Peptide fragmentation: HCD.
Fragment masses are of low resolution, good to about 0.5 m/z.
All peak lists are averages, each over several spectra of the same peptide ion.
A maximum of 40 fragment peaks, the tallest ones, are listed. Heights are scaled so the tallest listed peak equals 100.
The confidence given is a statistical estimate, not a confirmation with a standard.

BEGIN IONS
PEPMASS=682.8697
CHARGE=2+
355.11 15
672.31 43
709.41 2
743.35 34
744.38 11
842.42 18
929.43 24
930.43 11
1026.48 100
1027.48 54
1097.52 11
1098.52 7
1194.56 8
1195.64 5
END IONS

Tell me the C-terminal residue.
The residue is arginine (R).

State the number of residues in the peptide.
13 residues in total.

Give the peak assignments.
672.31 y5, 743.35 y6, 842.42 y7, 929.43 y8, 1026.48 y9, 1097.52 y10, 1194.56 y11, 744.38 y6+i, 930.43 y8+i, 1027.48 y9+i, 1098.52 y10+i, 1195.64 y11+i

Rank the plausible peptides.
1. GLPAPSVAPVWDR [0.99]

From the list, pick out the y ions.
y5, y6, y7, y8, y9, y10 and y11.

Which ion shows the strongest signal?
The ion at m/z 1026.48 is y9, corresponding to the last 9 residues (PSVAPVWDR), charge 1+.